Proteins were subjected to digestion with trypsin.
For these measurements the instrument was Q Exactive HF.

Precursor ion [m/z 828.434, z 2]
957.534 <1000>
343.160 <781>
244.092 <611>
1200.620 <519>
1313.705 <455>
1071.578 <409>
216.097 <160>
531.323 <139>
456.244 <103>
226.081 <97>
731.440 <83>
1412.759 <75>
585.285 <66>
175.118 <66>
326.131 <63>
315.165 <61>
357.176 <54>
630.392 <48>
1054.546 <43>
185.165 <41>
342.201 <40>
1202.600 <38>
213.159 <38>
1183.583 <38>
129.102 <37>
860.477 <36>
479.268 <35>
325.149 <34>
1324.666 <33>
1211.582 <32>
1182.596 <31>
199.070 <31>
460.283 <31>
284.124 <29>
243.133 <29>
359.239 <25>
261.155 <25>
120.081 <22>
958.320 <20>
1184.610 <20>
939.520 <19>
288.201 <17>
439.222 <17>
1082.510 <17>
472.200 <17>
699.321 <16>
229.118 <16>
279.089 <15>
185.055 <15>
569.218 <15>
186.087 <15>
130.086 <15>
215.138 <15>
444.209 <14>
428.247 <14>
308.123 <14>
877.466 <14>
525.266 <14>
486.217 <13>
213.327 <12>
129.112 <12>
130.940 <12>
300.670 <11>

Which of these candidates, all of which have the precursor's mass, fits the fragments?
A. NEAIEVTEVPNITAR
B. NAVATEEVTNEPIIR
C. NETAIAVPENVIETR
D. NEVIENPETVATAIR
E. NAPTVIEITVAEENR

NEVIENPETVATAIR, choice D. b and y ion matches: 4 for A, 3 for B, 3 for C, 19 for D and 3 for E.

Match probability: 0.99
Annotated peaks:
  129.11 immonium R
  175.12 y1
  185.17 VI-CO internal
  213.16 VI internal
  215.14 IE-CO internal
  216.10 a2
  226.08 b2-H2O
  229.12 EV internal
  243.13 IE internal
  244.09 b2
  288.20 y2
  315.17 a3
  325.15 b3-H2O
  326.13 b3-NH3
  342.20 EVI internal
  343.16 b3
  357.18 IEN internal
  359.24 y3
  428.25 a4
  439.22 b4-NH3
  456.24 b4
  460.28 y4
  479.27 y9^2
  531.32 y5
  585.29 b5
  630.39 y6
  699.32 b6
  731.44 y7
  860.48 y8
  939.52 y9-H2O
  957.53 y9
  1054.55 y10-NH3
  1071.58 y10
  1182.60 y11-H2O
  1183.58 y11-NH3
  1200.62 y11
  1313.71 y12
  1412.76 y13